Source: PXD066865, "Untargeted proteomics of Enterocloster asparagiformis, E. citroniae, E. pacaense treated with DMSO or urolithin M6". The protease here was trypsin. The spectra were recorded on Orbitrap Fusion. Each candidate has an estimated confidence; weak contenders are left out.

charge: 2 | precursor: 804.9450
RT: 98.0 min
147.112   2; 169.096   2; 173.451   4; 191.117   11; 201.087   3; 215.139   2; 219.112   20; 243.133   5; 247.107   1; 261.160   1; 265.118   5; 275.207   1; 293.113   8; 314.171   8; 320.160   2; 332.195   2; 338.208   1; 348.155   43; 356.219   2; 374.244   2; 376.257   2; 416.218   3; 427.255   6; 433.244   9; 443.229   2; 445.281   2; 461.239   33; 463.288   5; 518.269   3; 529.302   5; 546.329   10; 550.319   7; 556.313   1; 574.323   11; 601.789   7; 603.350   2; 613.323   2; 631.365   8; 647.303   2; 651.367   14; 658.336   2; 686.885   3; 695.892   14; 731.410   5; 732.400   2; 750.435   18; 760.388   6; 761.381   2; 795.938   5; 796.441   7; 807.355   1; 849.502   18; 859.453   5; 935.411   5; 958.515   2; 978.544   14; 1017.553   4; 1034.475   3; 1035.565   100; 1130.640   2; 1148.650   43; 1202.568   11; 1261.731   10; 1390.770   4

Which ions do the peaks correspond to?
y1 = 147.112; y2 = 275.207; y3 = 376.257; y4 = 463.288; y5 = 550.319; y6 = 651.367; y7 = 750.435; y8 = 849.502; y9 = 978.544; y10 = 1035.565; y11 = 1148.650; y12 = 1261.731; y12^2 = 631.365; y13 = 1390.770; y13^2 = 695.892; y14^2 = 731.410; b2 = 219.112; b3 = 348.155; b4 = 461.239; b5 = 574.323; b7 = 760.388; b8 = 859.453; b9 = 958.515; y10-H2O = 1017.553; y11-H2O = 1130.640; y13-H2O^2 = 686.885; b4-H2O = 443.229; b5-H2O = 556.313; a2 = 191.117; a3 = 320.160; a4 = 433.244; a5 = 546.329; precursor-H2O^2 = 795.938; internal AE = 201.087; internal EL-CO = 215.139; internal EL = 243.133; internal AEL = 314.171; internal ELL-H2O = 338.208; internal ELL = 356.219; internal AELL = 427.255; precursor-H2O^2 13C = 796.441

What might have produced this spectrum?
FAELLGEVVTSSTKK (prob. 99%)

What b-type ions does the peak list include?
b2, b3, b4, b5, b7, b8 and b9.

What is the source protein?
NADH peroxidase (ABID13_001889, A0A3E2VDV0, Enterocloster citroniae), residues 109 to 123 (other genes whose proteins hold it: 5).

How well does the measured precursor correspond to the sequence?
The calculated value is m/z 804.9458, and the resulting error is -1.0 ppm.